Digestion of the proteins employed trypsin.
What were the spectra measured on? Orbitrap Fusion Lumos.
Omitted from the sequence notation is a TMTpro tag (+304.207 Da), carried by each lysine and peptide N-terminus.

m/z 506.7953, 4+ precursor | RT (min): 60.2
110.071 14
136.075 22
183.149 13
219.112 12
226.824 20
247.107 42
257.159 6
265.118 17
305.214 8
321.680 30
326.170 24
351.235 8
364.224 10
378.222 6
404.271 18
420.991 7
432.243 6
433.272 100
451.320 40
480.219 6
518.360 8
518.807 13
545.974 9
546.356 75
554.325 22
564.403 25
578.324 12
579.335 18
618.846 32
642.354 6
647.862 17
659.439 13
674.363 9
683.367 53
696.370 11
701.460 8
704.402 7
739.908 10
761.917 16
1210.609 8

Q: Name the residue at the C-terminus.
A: R = arginine.

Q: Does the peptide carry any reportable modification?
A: No.

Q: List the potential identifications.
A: {"QILEEANDVTKR": "very strong, 99%"}

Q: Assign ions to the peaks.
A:
433.272 → b(1)
546.356 → b(2)
683.367 → y(9)²⁺
618.846 → y(8)²⁺
554.325 → y(7)²⁺
404.271 → y(4)²⁺
518.807 → y(6)²⁺
659.439 → b(3)
739.908 → y(10)²⁺
674.363 → y(9)-H2O²⁺
305.214 → intact tag
518.360 → a(2)

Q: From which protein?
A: ATP synthase subunit b (atpF, Q6MGM3), residues 117 to 128.

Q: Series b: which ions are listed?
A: b1, b2 and b3.

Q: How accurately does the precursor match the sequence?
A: From the calculated m/z, 506.7963, an error of -1.9 ppm follows.